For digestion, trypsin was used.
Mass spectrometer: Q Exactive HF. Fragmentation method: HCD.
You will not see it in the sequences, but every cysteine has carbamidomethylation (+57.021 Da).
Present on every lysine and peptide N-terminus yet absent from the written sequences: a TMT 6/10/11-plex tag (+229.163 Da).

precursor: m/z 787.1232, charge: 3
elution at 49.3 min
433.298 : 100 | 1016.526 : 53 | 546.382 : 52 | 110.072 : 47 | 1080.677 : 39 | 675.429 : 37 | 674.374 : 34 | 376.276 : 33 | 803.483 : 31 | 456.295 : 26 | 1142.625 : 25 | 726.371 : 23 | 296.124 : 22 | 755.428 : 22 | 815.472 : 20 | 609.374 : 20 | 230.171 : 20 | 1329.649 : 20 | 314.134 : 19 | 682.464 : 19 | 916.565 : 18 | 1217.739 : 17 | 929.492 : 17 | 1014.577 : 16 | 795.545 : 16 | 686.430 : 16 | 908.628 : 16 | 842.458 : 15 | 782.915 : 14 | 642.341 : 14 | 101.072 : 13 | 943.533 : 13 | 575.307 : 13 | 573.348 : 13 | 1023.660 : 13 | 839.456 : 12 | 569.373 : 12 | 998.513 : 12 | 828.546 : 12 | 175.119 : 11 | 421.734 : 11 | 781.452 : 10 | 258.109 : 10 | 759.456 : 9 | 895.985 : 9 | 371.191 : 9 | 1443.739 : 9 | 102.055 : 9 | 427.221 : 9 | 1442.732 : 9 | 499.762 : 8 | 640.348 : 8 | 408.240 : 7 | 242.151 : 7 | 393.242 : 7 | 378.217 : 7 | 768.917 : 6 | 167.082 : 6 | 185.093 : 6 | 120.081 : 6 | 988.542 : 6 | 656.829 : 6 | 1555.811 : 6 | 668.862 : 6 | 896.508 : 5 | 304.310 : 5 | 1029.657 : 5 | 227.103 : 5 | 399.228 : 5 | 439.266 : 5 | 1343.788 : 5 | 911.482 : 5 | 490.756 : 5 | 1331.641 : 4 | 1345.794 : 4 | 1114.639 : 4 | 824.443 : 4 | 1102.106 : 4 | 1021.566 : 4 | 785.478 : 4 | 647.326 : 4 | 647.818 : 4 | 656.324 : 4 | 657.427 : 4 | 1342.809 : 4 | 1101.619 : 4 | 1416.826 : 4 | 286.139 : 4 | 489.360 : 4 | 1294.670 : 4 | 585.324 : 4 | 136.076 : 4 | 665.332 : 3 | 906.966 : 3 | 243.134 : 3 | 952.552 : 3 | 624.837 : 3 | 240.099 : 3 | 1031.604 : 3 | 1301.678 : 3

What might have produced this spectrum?
TLELEQAQHGDLLLLPALR
Match confidence: 99%
Alternative assignments: none

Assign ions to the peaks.
ion	m/z
H immonium	110.072
y10	1080.677
y4	456.295
b8	1142.625
b11++	726.371
b5	815.472
y11++	609.374
cleaved tag	230.171
y6	682.464
y11	1217.739
b7	1014.577
y7	795.545
b4	686.430
y8	908.628
b12++	782.915
Q immonium	101.072
b6	943.533
b3	573.348
y9	1023.660
b13++	839.456
y5	569.373
y1	175.119
precursor-NH3+++	781.452
int(LEQ)	371.191
E immonium	102.055
b9++	640.348
b10++	668.862
int(GDLL)	399.228
y4-NH3	439.266
y12	1345.794
a8	1114.639
y13	1416.826
int(GDL)	286.139
b15++	952.552
Looks chimeric with: GPGSGGLSSSPSEILQELGK (3+, m/z 786.77): y1 376.276, y2 433.298, y3 546.382, b5 585.324, b6 642.341, y4 675.429, b7 755.428, y5 803.483, b8 842.458, y6 916.565, b9 929.492, b10 1016.526, y7 1029.657, b13 1329.649, b14 1442.732, b15 1555.811